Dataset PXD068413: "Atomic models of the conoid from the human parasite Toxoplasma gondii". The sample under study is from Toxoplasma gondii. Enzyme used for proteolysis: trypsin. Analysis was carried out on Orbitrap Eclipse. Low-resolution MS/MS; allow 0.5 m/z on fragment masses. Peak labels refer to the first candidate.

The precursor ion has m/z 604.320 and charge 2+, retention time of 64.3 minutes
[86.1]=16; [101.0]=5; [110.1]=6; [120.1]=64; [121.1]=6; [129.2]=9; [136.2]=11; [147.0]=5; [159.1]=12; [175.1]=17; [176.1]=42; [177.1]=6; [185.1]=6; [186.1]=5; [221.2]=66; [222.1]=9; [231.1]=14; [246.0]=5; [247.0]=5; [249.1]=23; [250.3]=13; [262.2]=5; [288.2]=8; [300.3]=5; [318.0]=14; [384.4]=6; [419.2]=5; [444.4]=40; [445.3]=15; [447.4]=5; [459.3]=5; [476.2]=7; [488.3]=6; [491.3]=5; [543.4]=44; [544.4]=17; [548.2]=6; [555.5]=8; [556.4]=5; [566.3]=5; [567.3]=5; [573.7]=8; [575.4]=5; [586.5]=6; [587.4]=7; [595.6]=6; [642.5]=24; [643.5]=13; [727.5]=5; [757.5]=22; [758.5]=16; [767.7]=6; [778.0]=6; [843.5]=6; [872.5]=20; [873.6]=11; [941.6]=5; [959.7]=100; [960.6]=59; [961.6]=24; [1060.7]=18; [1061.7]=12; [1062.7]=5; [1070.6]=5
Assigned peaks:
86.1 Imm-L/I
175.1 y1
221.2 a2
231.1 b2-H2O
249.1 b2
288.2 y2
444.4 y4
445.3 y4 isotope
543.4 y5
544.4 y5 isotope
548.2 b5-H2O
566.3 b5
642.5 y6
643.5 y6 isotope
757.5 y7
872.5 y8
873.6 y8 isotope
941.6 y9-H2O
959.7 y9
960.6 y9 isotope
1060.7 y10
1061.7 y10 isotope
Match: FTSDDVVGVLR
ID confidence: 0.99
Cleavages seen: 9 of 10 | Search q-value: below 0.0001 | Neutral mass: 1206.625 Da